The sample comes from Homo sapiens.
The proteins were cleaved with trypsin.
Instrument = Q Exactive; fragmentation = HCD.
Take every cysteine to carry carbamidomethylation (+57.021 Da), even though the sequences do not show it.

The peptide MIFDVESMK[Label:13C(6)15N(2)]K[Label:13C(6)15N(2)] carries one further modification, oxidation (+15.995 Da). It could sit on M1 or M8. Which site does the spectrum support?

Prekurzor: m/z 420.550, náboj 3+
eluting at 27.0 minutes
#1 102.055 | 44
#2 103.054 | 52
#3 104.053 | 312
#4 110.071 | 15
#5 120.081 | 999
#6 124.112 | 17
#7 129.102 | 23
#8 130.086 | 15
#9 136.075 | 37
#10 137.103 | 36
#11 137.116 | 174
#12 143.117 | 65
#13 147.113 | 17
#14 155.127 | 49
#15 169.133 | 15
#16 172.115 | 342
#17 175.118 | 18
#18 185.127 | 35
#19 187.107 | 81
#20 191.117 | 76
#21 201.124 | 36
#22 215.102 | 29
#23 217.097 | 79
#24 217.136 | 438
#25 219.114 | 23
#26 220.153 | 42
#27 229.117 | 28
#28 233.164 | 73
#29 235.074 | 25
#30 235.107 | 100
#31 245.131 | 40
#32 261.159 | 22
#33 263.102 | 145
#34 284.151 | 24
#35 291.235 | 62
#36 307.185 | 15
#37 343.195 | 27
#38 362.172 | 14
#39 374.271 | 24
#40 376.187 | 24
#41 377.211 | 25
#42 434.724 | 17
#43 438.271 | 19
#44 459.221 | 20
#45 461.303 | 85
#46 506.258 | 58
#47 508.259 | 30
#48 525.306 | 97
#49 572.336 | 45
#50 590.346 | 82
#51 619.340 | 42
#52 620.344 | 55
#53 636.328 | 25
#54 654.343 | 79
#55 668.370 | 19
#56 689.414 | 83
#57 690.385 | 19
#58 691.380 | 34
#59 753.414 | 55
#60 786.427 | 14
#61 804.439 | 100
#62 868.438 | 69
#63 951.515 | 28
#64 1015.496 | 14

With the modification at M8, the peptide reads MIFDVESM[Oxidation]K[Label:13C(6)15N(2)]K[Label:13C(6)15N(2)]. A modification at M8 accounts for y4 at 525.306, y5 at 654.343 and y7 at 868.438, whereas one at M1 does not.

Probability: 99%
What each peak is: immonium E at 102.055, immonium M at 104.053, immonium F at 120.081, y1-H2O at 137.116, y1 at 155.127, int. DV-CO at 187.107, int. VE-CO at 201.124, int. DV at 215.102, a2 at 217.136, int. VE at 229.117, int. IF-CO at 233.164, int. SM[Oxidation] at 235.074, int. FD-CO at 235.107, b2 at 245.131, int. IF at 261.159, int. FD at 263.102, int. M[Oxidation]K[Label:13C(6)15N(2)] at 284.151, y2 at 291.235, int. FDV at 362.172, y3-CH4SO at 374.271, int. IFD at 376.187, y6++ at 377.211, y7++ at 434.724, y3 at 438.271, y4-CH4SO at 461.303, y8++ at 508.259, y4 at 525.306, y5-CH4SO at 590.346, y5-H2O at 636.328, y5 at 654.343, y6-CH4SO at 689.414, y6 at 753.414, y7-CH4SO at 804.439, y7 at 868.438, y8-CH4SO at 951.515, y8 at 1015.496